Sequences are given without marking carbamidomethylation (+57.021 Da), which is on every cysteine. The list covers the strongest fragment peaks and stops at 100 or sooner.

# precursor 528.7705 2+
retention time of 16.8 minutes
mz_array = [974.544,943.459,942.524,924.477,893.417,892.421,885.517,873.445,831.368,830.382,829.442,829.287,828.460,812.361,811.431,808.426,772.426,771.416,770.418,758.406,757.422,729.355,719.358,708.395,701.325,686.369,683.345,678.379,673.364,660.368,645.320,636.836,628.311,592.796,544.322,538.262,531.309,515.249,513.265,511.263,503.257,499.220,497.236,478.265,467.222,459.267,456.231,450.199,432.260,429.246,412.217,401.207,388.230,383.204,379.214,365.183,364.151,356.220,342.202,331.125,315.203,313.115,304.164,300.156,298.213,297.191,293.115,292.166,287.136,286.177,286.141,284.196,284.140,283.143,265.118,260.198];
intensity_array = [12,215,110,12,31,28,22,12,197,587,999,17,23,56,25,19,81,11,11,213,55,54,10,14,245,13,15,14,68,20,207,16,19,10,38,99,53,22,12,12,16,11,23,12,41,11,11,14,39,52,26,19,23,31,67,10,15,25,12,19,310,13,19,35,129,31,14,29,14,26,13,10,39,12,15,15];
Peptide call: ILEYAYER
How sure: 0.99
Could also be: none
Formula: C49H73N11O15
Mass error: -2.2 ppm
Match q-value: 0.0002
Taxon: Myxococcus xanthus
Neutral mass: 1055.526 Da
Order not fixed by the main ion series: E7-R8
Annotated peaks: 287.136 (y2-NH3); 304.164 (y2); 356.220 (b3); 364.151 (EYA internal); 450.199 (y3-NH3); 467.222 (y3); 538.262 (y4); 701.325 (y5); 812.361 (y6-H2O); 830.382 (y6); 943.459 (y7)
Likely interfering peptide: IIAIDTNPAK/2 at m/z 528.31, with 298.213 (b3); 315.203 (y3); 429.246 (y4); 645.320 (y6); 758.406 (y7); 829.442 (y8)

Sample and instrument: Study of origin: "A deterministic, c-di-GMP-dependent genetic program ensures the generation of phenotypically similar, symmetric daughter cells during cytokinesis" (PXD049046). Taxon: Myxococcus xanthus. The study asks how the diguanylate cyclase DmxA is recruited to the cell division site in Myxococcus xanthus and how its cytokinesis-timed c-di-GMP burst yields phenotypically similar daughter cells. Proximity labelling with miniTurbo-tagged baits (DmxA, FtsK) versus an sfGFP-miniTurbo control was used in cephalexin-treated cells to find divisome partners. The sample: material: cells; treatment: biotin 100 µM and cephalexin 35 µg/ml; time: 4 h; medium: 1% CTT liquid medium; extract: streptavidin enrichment of biotinylated proteins, on-bead tryptic digest. The proteins were cleaved with trypsin. Fragmentation by HCD; spectra measured on Orbitrap Exploris 480.